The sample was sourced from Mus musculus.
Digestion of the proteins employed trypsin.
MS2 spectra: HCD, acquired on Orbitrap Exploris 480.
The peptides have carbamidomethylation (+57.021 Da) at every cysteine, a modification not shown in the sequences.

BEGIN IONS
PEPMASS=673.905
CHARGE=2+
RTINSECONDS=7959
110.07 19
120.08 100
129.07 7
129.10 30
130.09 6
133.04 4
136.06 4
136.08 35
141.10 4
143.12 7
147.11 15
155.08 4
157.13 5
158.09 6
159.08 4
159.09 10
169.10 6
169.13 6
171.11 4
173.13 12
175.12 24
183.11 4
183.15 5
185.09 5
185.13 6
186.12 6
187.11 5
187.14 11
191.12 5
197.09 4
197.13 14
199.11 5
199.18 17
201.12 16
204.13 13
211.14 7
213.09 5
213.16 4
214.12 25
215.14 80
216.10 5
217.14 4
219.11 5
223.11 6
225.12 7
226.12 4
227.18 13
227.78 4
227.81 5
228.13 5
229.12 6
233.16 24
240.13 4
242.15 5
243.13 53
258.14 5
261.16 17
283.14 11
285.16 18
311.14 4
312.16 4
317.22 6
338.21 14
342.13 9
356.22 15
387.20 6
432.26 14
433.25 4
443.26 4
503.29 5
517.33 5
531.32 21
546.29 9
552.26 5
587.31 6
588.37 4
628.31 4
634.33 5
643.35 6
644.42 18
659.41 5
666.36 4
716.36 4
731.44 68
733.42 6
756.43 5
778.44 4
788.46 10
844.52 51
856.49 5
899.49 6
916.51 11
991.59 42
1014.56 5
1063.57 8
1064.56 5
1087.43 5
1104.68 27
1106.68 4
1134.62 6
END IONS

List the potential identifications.
EILFLSLVSLGR
ID confidence: 99%

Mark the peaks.
175.12: y1
432.26: y4
531.32: y5
731.44: y7
844.52: y8
991.59: y9
1104.68: y10
243.13: b2
356.22: b3
503.29: b4
158.09: y1-NH3
225.12: b2-H2O
338.21: b3-H2O
215.14: a2
143.12: int(LG-CO)
169.10: int(VS-H2O)
171.11: int(LG)
173.13: int(LS-CO)
183.11: int(LS-H2O)
187.11: int(VS)
199.18: int(IL-CO)
201.12: int(LS)
213.16: int(LV)
227.18: int(IL)
233.16: int(LF-CO)
240.13: int(SLG-H2O)
258.14: int(SLG)
261.16: int(LF)
120.08: immonium F